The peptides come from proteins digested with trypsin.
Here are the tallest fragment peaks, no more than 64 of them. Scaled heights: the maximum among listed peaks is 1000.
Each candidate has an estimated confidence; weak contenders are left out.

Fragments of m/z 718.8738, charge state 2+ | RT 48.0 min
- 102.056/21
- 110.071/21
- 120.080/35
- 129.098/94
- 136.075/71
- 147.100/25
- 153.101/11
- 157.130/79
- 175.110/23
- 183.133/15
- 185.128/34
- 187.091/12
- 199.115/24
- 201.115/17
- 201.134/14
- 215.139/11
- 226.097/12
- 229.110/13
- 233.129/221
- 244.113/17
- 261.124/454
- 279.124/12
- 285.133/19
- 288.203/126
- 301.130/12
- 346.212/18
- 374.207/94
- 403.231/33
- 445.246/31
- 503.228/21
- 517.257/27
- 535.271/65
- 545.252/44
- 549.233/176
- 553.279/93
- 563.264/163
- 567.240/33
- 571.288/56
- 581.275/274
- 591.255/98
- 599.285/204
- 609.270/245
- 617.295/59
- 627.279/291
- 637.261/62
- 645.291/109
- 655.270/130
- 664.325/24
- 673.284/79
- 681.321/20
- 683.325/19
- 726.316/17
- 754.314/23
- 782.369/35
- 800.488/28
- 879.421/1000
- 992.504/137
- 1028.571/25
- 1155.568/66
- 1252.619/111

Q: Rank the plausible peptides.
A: AIPYIPTYDDLR [0.99]

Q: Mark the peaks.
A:
- 136.075: Imm-Y
- 185.128: b2
- 288.203: y2
- 374.207: IPY internal
- 403.231: y3
- 445.246: b4
- 681.321: y5
- 782.369: y6
- 879.421: y7
- 992.504: y8
- 1155.568: y9
- 1252.619: y10

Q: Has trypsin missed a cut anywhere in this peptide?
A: No.

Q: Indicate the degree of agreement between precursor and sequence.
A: The m/z should be 718.8746 in theory, so the error is -1.2 ppm.

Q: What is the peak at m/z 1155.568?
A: m/z 1155.568: y9, the last 9 residues (YIPTYDDLR), charge 1+.